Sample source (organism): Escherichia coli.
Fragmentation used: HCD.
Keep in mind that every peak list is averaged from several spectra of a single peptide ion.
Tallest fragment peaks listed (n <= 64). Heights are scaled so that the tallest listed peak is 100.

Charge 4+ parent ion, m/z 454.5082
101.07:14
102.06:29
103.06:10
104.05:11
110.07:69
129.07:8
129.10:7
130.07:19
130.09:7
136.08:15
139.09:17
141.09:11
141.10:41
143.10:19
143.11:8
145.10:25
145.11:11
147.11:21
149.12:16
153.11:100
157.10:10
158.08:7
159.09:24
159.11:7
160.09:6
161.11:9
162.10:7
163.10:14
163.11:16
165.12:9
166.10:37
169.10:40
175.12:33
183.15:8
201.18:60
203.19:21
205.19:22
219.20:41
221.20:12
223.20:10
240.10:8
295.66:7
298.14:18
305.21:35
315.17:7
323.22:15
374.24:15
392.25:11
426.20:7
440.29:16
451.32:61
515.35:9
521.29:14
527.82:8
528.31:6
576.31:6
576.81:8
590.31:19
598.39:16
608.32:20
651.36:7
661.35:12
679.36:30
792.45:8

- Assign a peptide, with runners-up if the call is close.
  [iTRAQ8plex]-SESAIPAEQFK[iTRAQ8plex]
Match confidence: confident

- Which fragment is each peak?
  m/z 101.07: Imm-Q
m/z 102.06: Imm-E
m/z 305.21: cleaved tag
m/z 392.25: b1
m/z 451.32: y1
m/z 521.29: b2
m/z 590.31: b3-H2O
m/z 598.39: y2
m/z 608.32: b3
m/z 651.36: a4
m/z 661.35: b4-H2O
m/z 679.36: b4
m/z 792.45: b5

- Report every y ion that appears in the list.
  y1 and y2.

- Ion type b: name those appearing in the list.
  b1, b2, b3, b4 and b5.

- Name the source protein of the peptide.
  Small ribosomal subunit protein bS1 (rpsA, P0AG67), residues 44 to 54.